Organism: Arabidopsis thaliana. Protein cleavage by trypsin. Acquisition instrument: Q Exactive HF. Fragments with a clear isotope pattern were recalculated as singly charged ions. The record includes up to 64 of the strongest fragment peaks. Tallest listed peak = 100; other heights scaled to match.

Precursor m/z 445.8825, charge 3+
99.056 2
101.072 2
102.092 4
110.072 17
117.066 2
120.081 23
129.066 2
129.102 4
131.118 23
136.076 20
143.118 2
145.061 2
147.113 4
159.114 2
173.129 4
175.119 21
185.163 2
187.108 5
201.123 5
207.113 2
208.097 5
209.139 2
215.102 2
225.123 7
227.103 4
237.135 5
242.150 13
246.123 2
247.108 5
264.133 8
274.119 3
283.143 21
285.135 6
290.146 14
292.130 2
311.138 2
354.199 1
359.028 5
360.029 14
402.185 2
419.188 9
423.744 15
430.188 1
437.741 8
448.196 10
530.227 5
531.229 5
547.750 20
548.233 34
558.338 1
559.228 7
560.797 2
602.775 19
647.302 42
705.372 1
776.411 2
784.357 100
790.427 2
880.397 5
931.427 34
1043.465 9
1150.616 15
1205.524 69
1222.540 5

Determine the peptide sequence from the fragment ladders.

The uncharged mass of the precursor at m/z 445.8825 (3+) is 1334.626 Da.

Start at 19.018 (water plus a proton) and follow the y series from the C-terminus:
y1 175.119: +156.101 = R
y2 290.146: +115.027 = D
y3 419.188: +129.042 = E
y4 548.233: +129.045 = E
y5 647.302: +99.069 = V
y6 784.357: +137.055 = H
y7 931.427: +147.070 = F
y9 1222.540: +291.113 = a gap that could be Q + Y
Step from the last y ion to MH+: 113.09 = L/I

From these steps alone: L[291.113 Da]FHVEEDR. Each L may be isoleucine.

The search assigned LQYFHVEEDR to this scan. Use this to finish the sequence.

291.113: QY, 291.122 by calculation
Its calculated mass is 1334.626 Da, and the precursor gives 1334.626.

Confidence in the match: high
Fragment ions:
175.119,y1
290.146,y2
419.188,y3
548.233,y4
647.302,y5
784.357,y6
931.427,y7
547.750,y8(2+)
1222.540,y9
242.150,b2
530.227,y4-H2O
1205.524,y9-NH3
602.775,y9-H2O(2+)
225.123,b2-NH3
209.139,internal HV-CO
237.135,internal HV
264.133,internal QY-CO
283.143,internal YF-CO
285.135,internal FH
292.130,internal QY
311.138,internal YF
448.196,internal YFH
101.072,immonium Q
110.072,immonium H
120.081,immonium F
136.076,immonium Y